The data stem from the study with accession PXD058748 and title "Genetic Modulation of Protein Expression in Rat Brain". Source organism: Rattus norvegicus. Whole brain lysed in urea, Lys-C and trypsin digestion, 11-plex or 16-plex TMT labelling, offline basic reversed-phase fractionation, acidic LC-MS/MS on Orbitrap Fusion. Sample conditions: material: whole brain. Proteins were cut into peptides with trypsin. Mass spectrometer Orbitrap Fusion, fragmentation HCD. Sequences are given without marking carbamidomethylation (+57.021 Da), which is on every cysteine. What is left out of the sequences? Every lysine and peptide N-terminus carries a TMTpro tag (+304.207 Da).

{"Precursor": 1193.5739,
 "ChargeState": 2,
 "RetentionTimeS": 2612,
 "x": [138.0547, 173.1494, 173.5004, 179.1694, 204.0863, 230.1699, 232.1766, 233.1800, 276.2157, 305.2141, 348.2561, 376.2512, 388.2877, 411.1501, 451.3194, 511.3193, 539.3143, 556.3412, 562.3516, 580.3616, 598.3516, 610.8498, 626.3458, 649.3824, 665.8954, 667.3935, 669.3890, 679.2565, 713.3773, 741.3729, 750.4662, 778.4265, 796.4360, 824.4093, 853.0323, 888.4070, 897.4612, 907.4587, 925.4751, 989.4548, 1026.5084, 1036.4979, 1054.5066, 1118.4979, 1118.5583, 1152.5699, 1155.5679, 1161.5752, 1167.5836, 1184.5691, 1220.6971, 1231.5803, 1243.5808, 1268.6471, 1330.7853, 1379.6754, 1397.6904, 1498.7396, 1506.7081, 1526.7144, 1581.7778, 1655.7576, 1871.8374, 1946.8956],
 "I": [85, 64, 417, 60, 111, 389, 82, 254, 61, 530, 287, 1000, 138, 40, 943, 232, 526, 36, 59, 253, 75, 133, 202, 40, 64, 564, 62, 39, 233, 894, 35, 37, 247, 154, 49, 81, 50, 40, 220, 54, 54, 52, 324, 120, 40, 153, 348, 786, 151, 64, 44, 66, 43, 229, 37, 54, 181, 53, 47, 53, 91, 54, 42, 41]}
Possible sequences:
#1 AYSDM[Oxidation]TELTEEESEK | 99%
Modifications: oxidation on M5
Calculated mass: 2385.1390 Da
Matched intensity: 78%
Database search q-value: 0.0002
Neutral mass: 2385.133 Da
Order not shown by the fragments: T9-E10
Peak identities:
305.2141: intact tag
348.2561: a1
376.2512: b1
451.3194: y1
511.3193: a2
539.3143: b2
562.3516: y2-H2O
580.3616: y2
598.3516: a3
626.3458: b3
649.3824: y3-H2O
667.3935: y3
713.3773: a4
741.3729: b4
778.4265: y4-H2O
796.4360: y4
824.4093: b5-CH4SO
888.4070: b5
925.4751: y5
989.4548: b6
1054.5066: b7-CH4SO
1118.4979: b7
1155.5679: y7
1161.5752: p-CH4SO^2+
1167.5836: b8-CH4SO
1184.5691: p-H2O^2+
1231.5803: b8
1268.6471: y8
1379.6754: y9-H2O
1397.6904: y9
1498.7396: y10
1526.7144: b11-CH4SO
1581.7778: y11-CH4SO
1655.7576: b12-CH4SO
1871.8374: b14-CH4SO
1946.8956: y14-CH4SO